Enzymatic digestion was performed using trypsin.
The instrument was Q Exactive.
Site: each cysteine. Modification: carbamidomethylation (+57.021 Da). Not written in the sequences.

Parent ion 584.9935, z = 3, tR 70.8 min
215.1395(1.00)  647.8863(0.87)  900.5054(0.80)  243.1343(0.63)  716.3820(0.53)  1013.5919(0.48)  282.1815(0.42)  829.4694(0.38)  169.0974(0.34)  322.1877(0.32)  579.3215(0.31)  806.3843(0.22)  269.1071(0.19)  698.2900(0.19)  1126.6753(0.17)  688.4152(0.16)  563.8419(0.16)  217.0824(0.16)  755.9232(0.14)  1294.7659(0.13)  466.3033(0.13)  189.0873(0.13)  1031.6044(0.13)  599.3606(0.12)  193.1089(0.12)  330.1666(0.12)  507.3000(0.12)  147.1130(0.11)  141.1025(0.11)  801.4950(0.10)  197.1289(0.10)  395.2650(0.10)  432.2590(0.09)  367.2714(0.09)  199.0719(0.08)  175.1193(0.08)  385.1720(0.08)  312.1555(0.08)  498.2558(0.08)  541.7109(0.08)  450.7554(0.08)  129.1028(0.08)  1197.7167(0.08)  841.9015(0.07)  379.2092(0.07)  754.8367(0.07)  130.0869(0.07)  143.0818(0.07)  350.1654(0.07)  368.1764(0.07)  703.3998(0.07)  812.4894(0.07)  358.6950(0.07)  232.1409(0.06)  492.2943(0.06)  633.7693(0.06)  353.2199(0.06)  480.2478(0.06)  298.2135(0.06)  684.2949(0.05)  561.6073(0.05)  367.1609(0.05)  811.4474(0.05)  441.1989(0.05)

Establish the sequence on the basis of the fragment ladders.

Neutral precursor mass: 1751.959 Da, from m/z 584.9935 at charge 3+.

The y-ion series, read from the C-terminus, with a start of 19.018 (water plus a proton):
y1 175.1193: +156.1015 = R
y2 232.1409: +57.0216 = G
y3 379.2092: +147.0683 = F
y4 492.2943: +113.0851 = L/I
y5 579.3215: +87.0272 = S
y6 716.3820: +137.0605 = H
y7 829.4694: +113.0874 = L/I
y8 900.5054: +71.0360 = A
y9 1013.5919: +113.0865 = L/I
y10 1126.6753: +113.0834 = L/I
y11 1197.7167: +71.0414 = A
y12 1294.7659: +97.0492 = P
Whole peptide (MH+) minus the last y ion: 458.20 = a gap of unknown composition

b ladder from the N-terminus, baseline proton = 1.007:
b2 243.1343: +242.1270 = a gap (could be E + L/I, or K + N, in either order)
b3 330.1666: +87.0323 = S

Between the cleavages of b 330.1666 and y 1294.7659, by the precursor mass: 129.04 = E

These steps get as far as [242.1270]SEPALLALHSLFGR, leaving the gaps open. I and L are not distinguished.

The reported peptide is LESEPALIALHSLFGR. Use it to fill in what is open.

LE accounts for the 242.1270 gap (calc. 242.127).
Whole peptide: calculated 1751.957 Da, measured 1751.959.

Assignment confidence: near certain
Interpreted peaks:
m/z 141.1025: internal PA-CO
m/z 169.0974: internal PA
m/z 175.1193: y1
m/z 189.0873: internal ES-CO
m/z 199.0719: internal ES-H2O
m/z 215.1395: a2
m/z 217.0824: internal ES
m/z 232.1409: y2
m/z 243.1343: b2
m/z 282.1815: internal PAL
m/z 298.2135: internal ALI
m/z 312.1555: b3-H2O
m/z 322.1877: internal ALH
m/z 330.1666: b3
m/z 358.6950: y6++
m/z 379.2092: y3
m/z 385.1720: internal SEPA
m/z 395.2650: internal PALI
m/z 441.1989: b4-H2O
m/z 450.7554: y8++
m/z 466.3033: internal PALIA
m/z 492.2943: y4
m/z 507.3000: y9++
m/z 563.8419: y10++
m/z 579.3215: y5
m/z 599.3606: y11++
m/z 647.8863: y12++
m/z 703.3998: y13-H2O++
m/z 716.3820: y6
m/z 755.9232: y14++
m/z 829.4694: y7
m/z 900.5054: y8
m/z 1013.5919: y9
m/z 1126.6753: y10
m/z 1197.7167: y11
m/z 1294.7659: y12